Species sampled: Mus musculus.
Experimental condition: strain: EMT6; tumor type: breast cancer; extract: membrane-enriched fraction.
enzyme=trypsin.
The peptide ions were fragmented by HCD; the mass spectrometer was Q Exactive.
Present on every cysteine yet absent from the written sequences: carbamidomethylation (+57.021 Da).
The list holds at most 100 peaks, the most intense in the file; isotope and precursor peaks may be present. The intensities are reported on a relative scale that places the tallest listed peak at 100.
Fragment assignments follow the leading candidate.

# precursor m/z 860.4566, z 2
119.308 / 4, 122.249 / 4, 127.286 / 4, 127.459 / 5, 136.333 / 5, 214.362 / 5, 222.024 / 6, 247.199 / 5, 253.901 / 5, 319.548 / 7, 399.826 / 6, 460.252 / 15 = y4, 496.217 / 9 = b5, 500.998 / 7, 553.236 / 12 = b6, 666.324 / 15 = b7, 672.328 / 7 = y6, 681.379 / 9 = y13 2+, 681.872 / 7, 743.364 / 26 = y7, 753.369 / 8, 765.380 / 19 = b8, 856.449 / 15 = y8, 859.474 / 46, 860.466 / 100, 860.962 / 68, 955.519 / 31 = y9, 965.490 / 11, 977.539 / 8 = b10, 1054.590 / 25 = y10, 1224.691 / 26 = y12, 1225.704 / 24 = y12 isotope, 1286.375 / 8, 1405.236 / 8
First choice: AASEHGLVVIAPDTSPR
Confidence: 99%
Mods: none
Elemental formula: C74H122N22O25
Monoisotopic mass: 1718.8951 Da
Mass error: +2.0 ppm
Backbone bonds with an ion: 9 of 16
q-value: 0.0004
Observed mass: 1718.899 Da
Residues whose order the peaks leave open: A1-E4, P12-D13, T14-R17